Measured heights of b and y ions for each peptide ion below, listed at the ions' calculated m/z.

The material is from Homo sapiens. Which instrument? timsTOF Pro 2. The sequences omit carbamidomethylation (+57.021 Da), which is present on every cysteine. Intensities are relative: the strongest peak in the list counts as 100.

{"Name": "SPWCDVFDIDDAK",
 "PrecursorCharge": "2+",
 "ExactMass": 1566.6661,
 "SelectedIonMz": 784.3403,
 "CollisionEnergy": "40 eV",
 "peaks": [[333.177, 29, "y3"], [371.171, 27, "b3"], [448.204, 73, "y4"], [531.202, 71, "b4"], [561.288, 35, "y5"], [646.229, 38, "b5"], [676.315, 40, "y6"], [745.297, 11, "b6"], [823.383, 56, "y7"], [922.452, 51, "y8"], [1007.393, 100, "b8"], [1037.479, 81, "y9"], [1120.477, 32, "b9"], [1197.509, 47, "y10"], [1235.504, 31, "b10"], [1383.589, 27, "y11"]]}

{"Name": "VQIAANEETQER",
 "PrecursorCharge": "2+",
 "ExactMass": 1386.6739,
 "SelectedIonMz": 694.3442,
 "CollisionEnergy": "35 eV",
 "peaks": [[228.134, 52, "b2"], [341.218, 90, "b3"], [412.255, 77, "b4"], [483.293, 80, "b5"], [533.268, 92, "y4"], [662.310, 82, "y5"], [791.353, 83, "y6"], [905.396, 86, "y7"], [976.433, 100, "y8"], [1047.470, 88, "y9"], [1160.554, 81, "y10"]]}

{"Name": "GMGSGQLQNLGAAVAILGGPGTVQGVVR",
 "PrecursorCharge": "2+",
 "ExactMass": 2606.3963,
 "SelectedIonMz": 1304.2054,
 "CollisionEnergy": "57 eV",
 "peaks": [[518.203, 43, "b6"], [759.345, 100, "b8"], [815.473, 21, "y8"], [912.526, 56, "y9"], [969.548, 48, "y10"], [1026.569, 56, "y11"], [1114.531, 56, "b12"], [1139.653, 60, "y12"], [1185.568, 64, "b13"], [1252.737, 71, "y13"], [1284.636, 22, "b14"], [1323.774, 36, "y14"], [1355.674, 48, "b15"], [1422.843, 69, "y15"], [1621.938, 31, "y18"]]}

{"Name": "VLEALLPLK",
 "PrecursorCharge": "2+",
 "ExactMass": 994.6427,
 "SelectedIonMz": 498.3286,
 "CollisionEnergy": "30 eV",
 "peaks": [[213.160, 9, "b2"], [260.197, 10, "y2"], [342.202, 20, "b3"], [357.250, 98, "y3"], [413.239, 5, "b4"], [470.334, 25, "y4"], [526.324, 8, "b5"], [583.418, 20, "y5"], [654.455, 34, "y6"], [783.497, 100, "y7"], [896.582, 17, "y8"]]}

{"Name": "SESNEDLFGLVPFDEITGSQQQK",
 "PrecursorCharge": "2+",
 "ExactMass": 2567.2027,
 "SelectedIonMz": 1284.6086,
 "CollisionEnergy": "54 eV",
 "peaks": [[531.289, 60, "y4"], [662.226, 23, "b6"], [675.342, 100, "y6"], [775.310, 45, "b7"], [776.390, 55, "y7"], [979.400, 79, "b9"], [1018.516, 45, "y9"], [1133.543, 78, "y10"], [1191.553, 70, "b11"], [1288.606, 85, "b12"]]}

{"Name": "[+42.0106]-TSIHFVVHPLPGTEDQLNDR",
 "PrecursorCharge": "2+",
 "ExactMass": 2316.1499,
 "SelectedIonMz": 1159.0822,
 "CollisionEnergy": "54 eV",
 "peaks": [[481.241, 76, "b4"], [628.309, 100, "b5"], [645.331, 50, "y5"], [727.377, 64, "b6"], [826.446, 79, "b7"], [963.505, 53, "b8"], [1060.557, 30, "b9"], [1144.523, 26, "y10"], [1173.641, 43, "b10"], [1354.660, 42, "y12"], [1491.719, 31, "y13"], [1590.787, 14, "y14"]]}

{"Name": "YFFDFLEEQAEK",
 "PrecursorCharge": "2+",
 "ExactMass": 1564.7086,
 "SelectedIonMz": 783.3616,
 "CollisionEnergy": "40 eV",
 "peaks": [[311.139, 68, "b2"], [347.193, 47, "y3"], [458.207, 51, "b3"], [475.251, 59, "y4"], [573.234, 86, "b4"], [604.294, 63, "y5"], [720.303, 27, "b5"], [733.336, 100, "y6"], [846.420, 67, "y7"], [993.489, 98, "y8"], [1108.516, 57, "y9"], [1255.584, 54, "y10"], [1290.568, 42, "b10"], [1402.652, 27, "y11"]]}

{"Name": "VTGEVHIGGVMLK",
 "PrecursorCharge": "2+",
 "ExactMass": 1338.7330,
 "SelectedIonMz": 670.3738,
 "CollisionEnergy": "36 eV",
 "peaks": [[260.197, 52, "y2"], [387.187, 71, "b4"], [391.237, 83, "y3"], [486.256, 49, "b5"], [604.349, 54, "y6"], [623.315, 46, "b6"], [717.433, 40, "y7"], [736.399, 100, "b7"], [793.420, 59, "b8"], [850.442, 76, "b9"], [854.492, 67, "y8"], [949.510, 38, "b10"], [953.560, 21, "y9"], [1080.551, 47, "b11"], [1139.624, 32, "y11"], [1193.635, 32, "b12"], [1240.672, 48, "y12"]]}

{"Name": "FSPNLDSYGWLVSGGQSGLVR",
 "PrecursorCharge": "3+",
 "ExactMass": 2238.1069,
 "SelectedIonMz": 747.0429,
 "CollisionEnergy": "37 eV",
 "peaks": [[387.271, 48, "y3"], [430.733, 34, "y9++"], [444.293, 47, "y4"], [531.325, 60, "y5"], [559.287, 65, "b5"], [716.405, 58, "y7"], [773.426, 100, "y8"], [783.407, 20, "y15++"], [860.458, 92, "y9"], [954.484, 23, "y18++"], [959.527, 32, "y10"], [981.431, 17, "b9"], [1072.611, 26, "y11"], [1167.510, 66, "b10"]]}

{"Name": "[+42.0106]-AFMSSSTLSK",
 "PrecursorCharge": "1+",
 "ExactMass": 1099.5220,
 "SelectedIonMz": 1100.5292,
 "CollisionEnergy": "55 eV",
 "peaks": [[234.145, 28, "y2"], [347.229, 51, "y3"], [448.277, 66, "y4"], [566.228, 6, "b5"], [653.260, 76, "b6"], [709.373, 50, "y7"], [754.308, 93, "b7"], [840.413, 63, "y8"], [867.392, 46, "b8"], [954.424, 100, "b9"]]}

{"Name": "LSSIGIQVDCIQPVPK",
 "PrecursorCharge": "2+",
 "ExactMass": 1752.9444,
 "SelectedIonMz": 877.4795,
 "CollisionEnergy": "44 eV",
 "peaks": [[440.287, 100, "y4"], [568.345, 44, "y5"], [841.460, 58, "y7"], [913.499, 53, "b9"], [956.487, 47, "y8"], [1055.555, 18, "y9"], [1183.614, 71, "y10"]]}

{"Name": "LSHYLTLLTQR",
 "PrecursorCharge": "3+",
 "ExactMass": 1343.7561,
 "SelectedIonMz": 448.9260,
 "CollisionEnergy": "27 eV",
 "peaks": [[338.182, 58, "b3"], [358.192, 73, "b6++"], [404.225, 100, "y3"], [501.246, 24, "b4"], [517.309, 29, "y4"], [614.330, 8, "b5"], [616.343, 44, "y10++"], [630.393, 19, "y5"], [715.377, 66, "b6"], [731.441, 27, "y6"], [828.461, 33, "b7"], [844.525, 33, "y7"], [1007.588, 24, "y8"]]}

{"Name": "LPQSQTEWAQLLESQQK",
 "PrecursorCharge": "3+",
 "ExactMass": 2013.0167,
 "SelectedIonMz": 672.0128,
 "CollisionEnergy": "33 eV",
 "peaks": [[366.698, 42, "y6++"], [403.230, 19, "y3"], [487.269, 62, "y8++"], [490.262, 46, "y4"], [554.293, 39, "b5"], [619.305, 84, "y5"], [655.341, 39, "b6"], [732.389, 100, "y6"], [784.384, 58, "b7"], [845.473, 37, "y7"], [970.463, 32, "b8"], [973.531, 49, "y8"], [1041.500, 28, "b9"], [1044.568, 47, "y9"], [1169.559, 38, "b10"], [1282.643, 35, "b11"]]}